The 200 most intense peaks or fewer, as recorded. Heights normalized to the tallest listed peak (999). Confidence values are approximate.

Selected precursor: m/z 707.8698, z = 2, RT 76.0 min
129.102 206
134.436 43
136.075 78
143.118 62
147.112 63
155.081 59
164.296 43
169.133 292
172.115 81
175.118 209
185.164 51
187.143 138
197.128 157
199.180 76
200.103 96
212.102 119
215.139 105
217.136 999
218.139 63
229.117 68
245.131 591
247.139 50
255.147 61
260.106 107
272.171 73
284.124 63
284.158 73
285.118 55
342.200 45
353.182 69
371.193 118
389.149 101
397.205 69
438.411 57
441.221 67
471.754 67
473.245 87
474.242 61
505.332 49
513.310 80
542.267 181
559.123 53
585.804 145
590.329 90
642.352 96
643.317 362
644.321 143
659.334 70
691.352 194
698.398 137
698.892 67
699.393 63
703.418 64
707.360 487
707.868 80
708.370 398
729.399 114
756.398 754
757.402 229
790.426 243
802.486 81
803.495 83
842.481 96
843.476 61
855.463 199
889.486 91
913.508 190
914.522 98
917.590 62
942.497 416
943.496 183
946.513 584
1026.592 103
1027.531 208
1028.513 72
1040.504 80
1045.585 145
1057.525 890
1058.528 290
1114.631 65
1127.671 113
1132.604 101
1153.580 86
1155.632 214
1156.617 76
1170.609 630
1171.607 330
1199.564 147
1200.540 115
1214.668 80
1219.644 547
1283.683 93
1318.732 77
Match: MLLDSVLTTHER [0.99]
Theoretical neutral mass: 1413.7286 Da
Share of listed intensity explained: 51%
Protein: Large ribosomal subunit protein mL48 (MRPL48, Q96GC5)
Location: 144-155
Species: Homo sapiens
Neutral mass: 1413.725 Da
Order not shown by the fragments: H10-E11
Labelled peaks: 217.14 = a2; 1057.53 = y9; 756.40 = y6; 1170.61 = y10; 245.13 = b2; 942.50 = y8; 643.32 = y5; 1171.61 = y10 13C; 1058.53 = y9 13C; 757.40 = y6 13C; 175.12 = y1; 855.46 = y7; 943.50 = y8 13C; 542.27 = y4; 197.13 = LT-H2O internal; 585.80 = y10++; 644.32 = y5 13C; 187.14 = LT-CO internal; 215.14 = LT internal; 642.35 = y11++; 1283.68 = y11; 473.25 = b4; 1153.58 = y10-NH3; 707.87 = prec++; 1040.50 = y9-NH3; 659.33 = b6; 229.12 = LD internal; 471.75 = y8++; 441.22 = y3; 218.14 = a2 13C; 342.20 = LLD internal

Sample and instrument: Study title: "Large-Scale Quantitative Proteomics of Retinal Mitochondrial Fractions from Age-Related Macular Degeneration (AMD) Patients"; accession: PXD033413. The origin of the sample is Homo sapiens. Sample conditions: material: retinal pigment epithelium, organelle-enriched fraction; clinical group: no AMD (Minnesota Grading System stage 1). The peptides come from proteins digested with trypsin. What were the spectra measured on? Orbitrap Fusion Lumos.